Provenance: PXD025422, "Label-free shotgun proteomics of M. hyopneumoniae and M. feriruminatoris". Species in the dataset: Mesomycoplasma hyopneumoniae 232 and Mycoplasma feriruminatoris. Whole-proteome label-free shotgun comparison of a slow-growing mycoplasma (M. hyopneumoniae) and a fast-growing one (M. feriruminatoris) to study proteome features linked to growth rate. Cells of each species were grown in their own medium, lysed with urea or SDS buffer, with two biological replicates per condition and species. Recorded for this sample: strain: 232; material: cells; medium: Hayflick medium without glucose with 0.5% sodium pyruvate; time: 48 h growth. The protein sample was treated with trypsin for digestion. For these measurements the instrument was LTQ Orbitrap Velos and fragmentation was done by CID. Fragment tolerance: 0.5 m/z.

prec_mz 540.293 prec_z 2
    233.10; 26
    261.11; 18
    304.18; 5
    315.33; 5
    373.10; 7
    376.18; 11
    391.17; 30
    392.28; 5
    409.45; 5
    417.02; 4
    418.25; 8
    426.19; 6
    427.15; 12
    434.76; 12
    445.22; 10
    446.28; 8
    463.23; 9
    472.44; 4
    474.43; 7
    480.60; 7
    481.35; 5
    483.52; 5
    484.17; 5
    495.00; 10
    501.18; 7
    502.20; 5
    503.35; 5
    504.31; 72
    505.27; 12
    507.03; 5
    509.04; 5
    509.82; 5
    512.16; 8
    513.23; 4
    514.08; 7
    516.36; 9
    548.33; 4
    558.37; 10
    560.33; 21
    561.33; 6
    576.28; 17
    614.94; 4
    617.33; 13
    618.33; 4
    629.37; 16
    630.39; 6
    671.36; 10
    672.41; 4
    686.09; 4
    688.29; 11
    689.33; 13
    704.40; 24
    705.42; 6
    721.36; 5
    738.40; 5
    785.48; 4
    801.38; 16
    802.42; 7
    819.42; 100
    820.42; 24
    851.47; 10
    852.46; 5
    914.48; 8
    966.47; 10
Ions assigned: 304.18 -> y2 +ER | 391.17 -> y3 +S | 504.31 -> y4 +L | 617.33 -> y5 +I | 704.40 -> y6 +S | 819.42 -> y7 +D | 966.47 -> y8 +F | 261.11 -> b2 +IF | 376.18 -> b3 +D | 463.23 -> b4 +S | 576.28 -> b5 +I | 689.33 -> b6 +L | 373.10 -> y3-H2O | 801.38 -> y7-H2O | 445.22 -> b4-H2O | 558.37 -> b5-H2O | 671.36 -> b6-H2O | 233.10 -> a2 | 548.33 -> a5 | 392.28 -> y3 iso1 | 505.27 -> y4 iso1 | 618.33 -> y5 iso1 | 672.41 -> b6-H2O iso1 | 705.42 -> y6 iso1 | 820.42 -> y7 iso1
Putative IDs:
1. IFDSILSER	very strong
Elemental formula: C48H78N12O16
Share of listed intensity explained: 63%
Bonds covered: 7 of 8
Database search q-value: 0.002
Protein match: Large ribosomal subunit protein uL4 (rplD, Q601L4)
Organism: Mesomycoplasma hyopneumoniae